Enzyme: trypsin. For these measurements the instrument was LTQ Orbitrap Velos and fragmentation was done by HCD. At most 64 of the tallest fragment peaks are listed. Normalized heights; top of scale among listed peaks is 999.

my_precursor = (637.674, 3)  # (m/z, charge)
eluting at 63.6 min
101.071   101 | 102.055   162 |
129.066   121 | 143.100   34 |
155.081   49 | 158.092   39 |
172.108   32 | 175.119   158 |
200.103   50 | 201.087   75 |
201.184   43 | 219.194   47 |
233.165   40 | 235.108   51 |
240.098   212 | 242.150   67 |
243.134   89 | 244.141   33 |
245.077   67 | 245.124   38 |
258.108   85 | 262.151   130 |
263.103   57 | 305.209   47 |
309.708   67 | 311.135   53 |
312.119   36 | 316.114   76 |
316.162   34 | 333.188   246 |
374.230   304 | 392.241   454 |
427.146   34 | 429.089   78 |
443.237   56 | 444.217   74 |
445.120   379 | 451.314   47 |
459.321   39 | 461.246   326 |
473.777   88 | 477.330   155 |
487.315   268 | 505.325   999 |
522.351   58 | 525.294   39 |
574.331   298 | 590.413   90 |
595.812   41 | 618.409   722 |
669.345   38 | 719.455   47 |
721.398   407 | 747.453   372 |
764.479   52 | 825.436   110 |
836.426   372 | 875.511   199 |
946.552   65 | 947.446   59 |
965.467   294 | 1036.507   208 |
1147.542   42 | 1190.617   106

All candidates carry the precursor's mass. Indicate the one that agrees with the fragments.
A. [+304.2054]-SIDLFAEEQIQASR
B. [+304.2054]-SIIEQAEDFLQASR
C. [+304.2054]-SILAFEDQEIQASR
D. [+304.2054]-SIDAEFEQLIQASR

Which one? B, [+304.2054]-SIIEQAEDFLQASR. Matching b and y ions: 7 for A, 16 for B, 8 for C and 7 for D.

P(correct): 99%
Peak labels: b2 at 505.325; b3 at 618.409; b1 at 392.241; y6 at 721.398; b4 at 747.453; y7 at 836.426; y4 at 461.246; y5 at 574.331; y8 at 965.467; b2-18 at 487.315; y3 at 333.188; internal EQ-18 at 240.098; y9 at 1036.507; b5 at 875.511; immonium E at 102.055; y1 at 175.119; a2 at 477.330; y2 at 262.151; b8 at 1190.617; immonium Q at 101.071; a3 at 590.413; internal IE at 243.134; internal EQ at 258.108; internal AED at 316.114; internal AE at 201.087; y4-17 at 444.217; internal ED at 245.077; internal LQ at 242.150; b6 at 946.552; internal DF at 263.103; y4-18 at 443.237; internal DF-28 at 235.108; internal QA at 200.103; a4 at 719.455; cleaved tag at 305.209; y10-17 at 1147.542; y1-17 at 158.092; y2-17 at 245.124; y3-17 at 316.162; y2-18 at 244.141; internal QA-28 at 172.108